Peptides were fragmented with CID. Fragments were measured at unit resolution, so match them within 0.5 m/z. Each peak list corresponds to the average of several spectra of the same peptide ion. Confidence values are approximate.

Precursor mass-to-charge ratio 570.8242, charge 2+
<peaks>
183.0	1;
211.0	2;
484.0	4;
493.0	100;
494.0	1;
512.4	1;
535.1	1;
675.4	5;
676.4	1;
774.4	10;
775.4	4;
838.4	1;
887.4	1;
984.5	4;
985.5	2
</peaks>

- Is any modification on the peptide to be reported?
  No, none to report.

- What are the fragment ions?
  675.4 (y5), 774.4 (y6 +V), 984.5 (y8 +PI), 493.0 (y8²⁺), 484.0 (y8-H2O²⁺), 676.4 (y5 isotope), 775.4 (y6 isotope), 985.5 (y8 isotope)

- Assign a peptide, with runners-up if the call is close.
  GVPIVYHLDK
Confidence: 0.99

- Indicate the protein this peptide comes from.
  Phosphoglycerate mutase (gpm1, P36623), residues 190 to 199.

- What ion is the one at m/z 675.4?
  The ion at m/z 675.4 is y5, corresponding to the last 5 residues (YHLDK), charge 1+.

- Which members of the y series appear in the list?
  y5, y6 and y8.